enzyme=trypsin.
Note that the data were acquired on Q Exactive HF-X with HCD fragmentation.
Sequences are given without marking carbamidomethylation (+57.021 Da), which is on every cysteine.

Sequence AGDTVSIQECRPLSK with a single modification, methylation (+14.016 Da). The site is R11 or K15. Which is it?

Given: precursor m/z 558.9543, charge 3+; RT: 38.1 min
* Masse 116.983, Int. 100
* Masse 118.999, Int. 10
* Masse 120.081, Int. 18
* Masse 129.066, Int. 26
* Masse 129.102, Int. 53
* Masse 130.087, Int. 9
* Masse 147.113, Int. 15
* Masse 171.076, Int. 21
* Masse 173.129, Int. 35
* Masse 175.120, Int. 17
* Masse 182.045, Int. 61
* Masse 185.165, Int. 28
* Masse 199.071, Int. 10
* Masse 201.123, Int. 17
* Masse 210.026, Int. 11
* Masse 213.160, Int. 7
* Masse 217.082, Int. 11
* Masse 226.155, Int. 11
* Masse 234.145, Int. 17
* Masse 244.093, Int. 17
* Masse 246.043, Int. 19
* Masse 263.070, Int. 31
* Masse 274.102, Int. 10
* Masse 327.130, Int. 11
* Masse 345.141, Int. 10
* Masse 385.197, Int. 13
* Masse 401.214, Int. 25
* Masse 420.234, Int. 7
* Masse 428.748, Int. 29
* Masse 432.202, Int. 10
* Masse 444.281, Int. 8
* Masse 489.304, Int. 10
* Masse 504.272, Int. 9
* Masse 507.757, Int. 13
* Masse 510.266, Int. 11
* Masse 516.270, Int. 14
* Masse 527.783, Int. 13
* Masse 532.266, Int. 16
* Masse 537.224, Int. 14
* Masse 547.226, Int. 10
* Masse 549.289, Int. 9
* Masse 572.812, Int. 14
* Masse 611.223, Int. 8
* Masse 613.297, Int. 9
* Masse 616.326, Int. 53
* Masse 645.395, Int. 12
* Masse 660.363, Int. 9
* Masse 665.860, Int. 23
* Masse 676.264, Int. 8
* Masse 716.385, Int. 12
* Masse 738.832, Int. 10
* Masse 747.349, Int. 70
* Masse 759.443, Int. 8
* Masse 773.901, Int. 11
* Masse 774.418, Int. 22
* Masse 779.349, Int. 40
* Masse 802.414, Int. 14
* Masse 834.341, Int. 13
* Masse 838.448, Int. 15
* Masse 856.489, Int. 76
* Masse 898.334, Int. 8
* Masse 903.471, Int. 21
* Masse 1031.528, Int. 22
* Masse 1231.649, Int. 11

The location is R11: AGDTVSIQECR(+14.02)PLSK. The assignment to R11 agrees with y1 at 147.113, y2 at 234.145 and y4 at 444.281, while the assignment to K15 does not.

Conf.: high
Explained peaks: 129.066: b2, 129.102: y1-H2O, 130.087: y1-NH3, 147.113: y1, 234.145: y2, 244.093: b3, 274.102: internal GDT, 327.130: b4-H2O, 345.141: b4, 444.281: y4, 507.757: y8-NH3^2, 516.270: y8^2, 572.812: y9^2, 616.326: y10^2, 665.860: y11^2, 716.385: y12^2, 773.901: y13^2, 802.414: y14^2, 903.471: y7, 1031.528: y8, 1231.649: y10